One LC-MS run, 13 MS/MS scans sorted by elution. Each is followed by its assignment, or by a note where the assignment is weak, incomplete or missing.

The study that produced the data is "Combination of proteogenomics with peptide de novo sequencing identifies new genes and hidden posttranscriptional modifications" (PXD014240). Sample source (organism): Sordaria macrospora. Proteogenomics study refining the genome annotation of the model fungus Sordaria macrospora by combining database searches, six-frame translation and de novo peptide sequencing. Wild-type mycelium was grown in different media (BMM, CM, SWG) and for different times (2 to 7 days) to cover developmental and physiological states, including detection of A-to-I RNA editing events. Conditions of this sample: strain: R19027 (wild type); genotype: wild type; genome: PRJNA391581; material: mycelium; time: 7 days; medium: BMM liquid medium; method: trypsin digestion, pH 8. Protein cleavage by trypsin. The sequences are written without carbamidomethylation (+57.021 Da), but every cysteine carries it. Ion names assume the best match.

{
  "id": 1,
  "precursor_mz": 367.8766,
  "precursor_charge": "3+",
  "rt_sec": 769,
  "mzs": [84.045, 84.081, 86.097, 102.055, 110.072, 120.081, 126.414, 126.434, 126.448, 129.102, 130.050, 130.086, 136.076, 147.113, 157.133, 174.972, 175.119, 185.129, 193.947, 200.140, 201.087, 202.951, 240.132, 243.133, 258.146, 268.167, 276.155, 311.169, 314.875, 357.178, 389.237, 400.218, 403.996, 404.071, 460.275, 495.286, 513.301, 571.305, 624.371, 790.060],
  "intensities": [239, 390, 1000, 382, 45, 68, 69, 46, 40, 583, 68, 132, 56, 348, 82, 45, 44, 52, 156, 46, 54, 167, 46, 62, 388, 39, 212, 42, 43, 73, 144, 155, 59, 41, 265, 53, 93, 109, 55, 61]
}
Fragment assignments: 84.05 = immonium E-H2O, 84.08 = immonium K-NH3, 86.10 = immonium L/I, 102.06 = immonium E, 129.10 = y1-H2O, 130.09 = y1-NH3, 147.11 = y1, 157.13 = int AI-CO, 185.13 = int AI, 200.14 = b2, 201.09 = int AE, 243.13 = int EL, 258.15 = y2-H2O, 276.16 = y2, 389.24 = y3, 400.22 = b4, 460.28 = y4, 495.29 = b5-H2O, 513.30 = b5, 571.31 = y5-H2O
Proposed sequence: AKAELEAIEK - 0.99
Formula: C48H84N12O17

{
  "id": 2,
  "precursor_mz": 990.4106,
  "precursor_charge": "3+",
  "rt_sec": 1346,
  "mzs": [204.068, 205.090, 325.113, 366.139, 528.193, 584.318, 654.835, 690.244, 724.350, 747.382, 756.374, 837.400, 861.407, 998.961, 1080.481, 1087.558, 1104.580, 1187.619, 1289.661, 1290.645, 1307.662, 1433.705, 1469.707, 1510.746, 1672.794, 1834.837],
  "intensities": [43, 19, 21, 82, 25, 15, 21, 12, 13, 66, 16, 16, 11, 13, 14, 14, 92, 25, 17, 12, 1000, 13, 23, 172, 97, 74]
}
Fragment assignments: no ion series assigned
Proposed sequence: none found

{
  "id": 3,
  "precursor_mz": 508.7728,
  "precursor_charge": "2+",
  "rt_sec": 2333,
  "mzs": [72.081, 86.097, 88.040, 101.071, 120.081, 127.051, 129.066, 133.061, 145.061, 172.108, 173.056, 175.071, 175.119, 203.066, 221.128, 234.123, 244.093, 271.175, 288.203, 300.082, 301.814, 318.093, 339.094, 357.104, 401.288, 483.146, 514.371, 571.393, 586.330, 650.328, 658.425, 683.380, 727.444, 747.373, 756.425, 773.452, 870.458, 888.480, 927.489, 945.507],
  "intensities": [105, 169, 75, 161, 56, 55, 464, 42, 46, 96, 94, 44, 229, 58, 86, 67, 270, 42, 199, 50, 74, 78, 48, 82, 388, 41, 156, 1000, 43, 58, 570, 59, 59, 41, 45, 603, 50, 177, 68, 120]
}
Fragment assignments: no ion series assigned
Proposed sequence: unidentified

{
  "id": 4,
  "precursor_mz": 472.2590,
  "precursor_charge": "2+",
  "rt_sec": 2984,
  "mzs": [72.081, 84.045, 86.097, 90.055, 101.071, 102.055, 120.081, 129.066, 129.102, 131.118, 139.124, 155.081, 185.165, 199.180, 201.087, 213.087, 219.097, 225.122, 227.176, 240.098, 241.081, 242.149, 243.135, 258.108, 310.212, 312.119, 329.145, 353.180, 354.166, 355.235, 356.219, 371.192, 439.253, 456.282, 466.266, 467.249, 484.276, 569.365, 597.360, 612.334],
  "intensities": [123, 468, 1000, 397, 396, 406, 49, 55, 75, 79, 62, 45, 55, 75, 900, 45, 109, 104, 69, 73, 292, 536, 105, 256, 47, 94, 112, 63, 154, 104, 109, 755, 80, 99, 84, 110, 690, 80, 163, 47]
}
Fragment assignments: no ion series assigned
Proposed sequence: no reliable match

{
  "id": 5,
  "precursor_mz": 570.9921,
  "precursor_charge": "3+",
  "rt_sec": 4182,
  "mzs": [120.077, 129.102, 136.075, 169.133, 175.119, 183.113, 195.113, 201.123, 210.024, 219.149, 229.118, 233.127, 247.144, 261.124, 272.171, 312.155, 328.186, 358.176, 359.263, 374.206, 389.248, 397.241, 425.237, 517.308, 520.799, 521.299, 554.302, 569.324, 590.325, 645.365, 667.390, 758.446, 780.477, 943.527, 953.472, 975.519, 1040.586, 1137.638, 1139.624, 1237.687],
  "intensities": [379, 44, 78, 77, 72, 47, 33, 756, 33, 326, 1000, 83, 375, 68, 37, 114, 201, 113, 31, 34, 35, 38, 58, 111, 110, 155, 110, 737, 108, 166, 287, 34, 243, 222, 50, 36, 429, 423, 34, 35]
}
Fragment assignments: no ion series assigned
Proposed sequence: unidentified
Part of the spectrum fits: KFSNIFSELQQTLR (3+, m/z 570.98): 175.12 = y1, 389.25 = y3, 517.31 = y4, 590.33 = b5, 645.37 = y5, 953.47 = b8

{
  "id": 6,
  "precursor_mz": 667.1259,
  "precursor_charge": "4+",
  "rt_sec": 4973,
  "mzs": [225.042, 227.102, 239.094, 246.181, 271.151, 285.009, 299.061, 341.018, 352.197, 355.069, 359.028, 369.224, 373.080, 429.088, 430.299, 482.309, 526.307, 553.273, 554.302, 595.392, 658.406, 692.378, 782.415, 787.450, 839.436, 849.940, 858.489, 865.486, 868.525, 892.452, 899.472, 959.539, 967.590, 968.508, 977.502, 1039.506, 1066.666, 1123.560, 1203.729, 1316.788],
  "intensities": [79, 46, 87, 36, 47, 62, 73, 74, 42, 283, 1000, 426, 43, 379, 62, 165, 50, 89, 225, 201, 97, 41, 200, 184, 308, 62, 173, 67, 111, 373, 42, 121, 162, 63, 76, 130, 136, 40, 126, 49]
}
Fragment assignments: no ion series assigned
Proposed sequence: none found

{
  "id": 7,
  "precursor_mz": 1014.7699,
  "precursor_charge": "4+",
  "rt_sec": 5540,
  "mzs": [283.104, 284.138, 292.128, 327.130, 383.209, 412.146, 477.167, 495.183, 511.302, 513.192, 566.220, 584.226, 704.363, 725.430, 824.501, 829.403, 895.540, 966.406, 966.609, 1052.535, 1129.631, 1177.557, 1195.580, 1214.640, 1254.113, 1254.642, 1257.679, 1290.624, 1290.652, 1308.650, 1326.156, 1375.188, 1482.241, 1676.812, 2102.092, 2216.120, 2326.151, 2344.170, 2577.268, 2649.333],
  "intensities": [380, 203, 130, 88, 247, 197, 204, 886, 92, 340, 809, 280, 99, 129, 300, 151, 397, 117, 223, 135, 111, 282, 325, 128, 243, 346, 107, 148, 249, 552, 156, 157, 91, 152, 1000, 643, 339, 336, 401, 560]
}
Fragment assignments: no ion series assigned
Proposed sequence: no reliable match

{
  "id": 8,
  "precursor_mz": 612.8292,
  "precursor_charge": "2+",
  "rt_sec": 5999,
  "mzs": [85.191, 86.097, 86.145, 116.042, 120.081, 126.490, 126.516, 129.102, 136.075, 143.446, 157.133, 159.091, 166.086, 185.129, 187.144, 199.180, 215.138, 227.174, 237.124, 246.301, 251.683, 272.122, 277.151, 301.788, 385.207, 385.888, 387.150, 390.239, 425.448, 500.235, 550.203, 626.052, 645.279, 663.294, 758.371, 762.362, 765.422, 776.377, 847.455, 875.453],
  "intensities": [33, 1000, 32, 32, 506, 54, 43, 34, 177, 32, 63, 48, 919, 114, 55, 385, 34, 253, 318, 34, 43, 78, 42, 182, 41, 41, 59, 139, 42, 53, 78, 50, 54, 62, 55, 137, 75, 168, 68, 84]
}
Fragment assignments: no ion series assigned
Proposed sequence: unidentified

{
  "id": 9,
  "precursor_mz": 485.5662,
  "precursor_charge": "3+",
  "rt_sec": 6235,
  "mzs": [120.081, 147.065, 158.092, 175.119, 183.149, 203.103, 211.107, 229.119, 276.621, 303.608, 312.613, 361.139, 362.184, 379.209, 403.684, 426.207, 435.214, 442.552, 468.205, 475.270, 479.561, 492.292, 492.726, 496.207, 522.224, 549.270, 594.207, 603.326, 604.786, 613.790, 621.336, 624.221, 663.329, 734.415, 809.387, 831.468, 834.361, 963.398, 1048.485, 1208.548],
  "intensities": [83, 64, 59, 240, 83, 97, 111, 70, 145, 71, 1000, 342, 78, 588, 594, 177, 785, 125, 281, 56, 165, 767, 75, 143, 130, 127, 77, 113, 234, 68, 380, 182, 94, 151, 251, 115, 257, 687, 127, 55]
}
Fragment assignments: no ion series assigned
Proposed sequence: no reliable match

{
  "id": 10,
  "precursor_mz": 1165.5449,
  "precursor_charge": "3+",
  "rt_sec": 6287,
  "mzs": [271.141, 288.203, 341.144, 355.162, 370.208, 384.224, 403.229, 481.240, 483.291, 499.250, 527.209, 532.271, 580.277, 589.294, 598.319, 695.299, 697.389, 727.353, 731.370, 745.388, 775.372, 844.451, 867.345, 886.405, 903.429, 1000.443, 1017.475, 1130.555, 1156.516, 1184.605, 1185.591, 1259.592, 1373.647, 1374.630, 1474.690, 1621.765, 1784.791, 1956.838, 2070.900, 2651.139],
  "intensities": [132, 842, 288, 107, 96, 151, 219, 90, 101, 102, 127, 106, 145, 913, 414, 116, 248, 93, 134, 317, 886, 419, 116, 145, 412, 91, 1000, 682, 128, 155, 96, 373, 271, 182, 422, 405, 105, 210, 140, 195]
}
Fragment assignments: no ion series assigned
Proposed sequence: unidentified

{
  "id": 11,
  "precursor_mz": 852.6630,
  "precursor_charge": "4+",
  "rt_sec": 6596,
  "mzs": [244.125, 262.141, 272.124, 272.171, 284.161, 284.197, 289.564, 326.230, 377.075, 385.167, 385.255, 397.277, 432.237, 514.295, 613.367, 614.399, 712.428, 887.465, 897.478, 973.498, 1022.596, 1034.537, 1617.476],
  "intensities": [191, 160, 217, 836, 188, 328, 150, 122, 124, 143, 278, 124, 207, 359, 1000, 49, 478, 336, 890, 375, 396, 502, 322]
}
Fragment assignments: no ion series assigned
Proposed sequence: no reliable match

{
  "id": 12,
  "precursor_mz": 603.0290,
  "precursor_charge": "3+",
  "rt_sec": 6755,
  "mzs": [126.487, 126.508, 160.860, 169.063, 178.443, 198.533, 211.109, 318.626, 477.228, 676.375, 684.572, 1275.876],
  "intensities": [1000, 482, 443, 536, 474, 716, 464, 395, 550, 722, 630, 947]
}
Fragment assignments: no ion series assigned
Proposed sequence: none found

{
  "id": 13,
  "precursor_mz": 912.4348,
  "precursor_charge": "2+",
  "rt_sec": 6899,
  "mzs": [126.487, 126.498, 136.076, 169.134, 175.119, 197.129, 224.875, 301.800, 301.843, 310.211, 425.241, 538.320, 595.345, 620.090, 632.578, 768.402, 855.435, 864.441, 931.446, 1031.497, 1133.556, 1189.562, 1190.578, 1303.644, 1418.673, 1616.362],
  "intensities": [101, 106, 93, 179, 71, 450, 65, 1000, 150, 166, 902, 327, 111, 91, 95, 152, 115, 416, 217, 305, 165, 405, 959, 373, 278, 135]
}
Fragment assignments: no ion series assigned
Proposed sequence: no confident match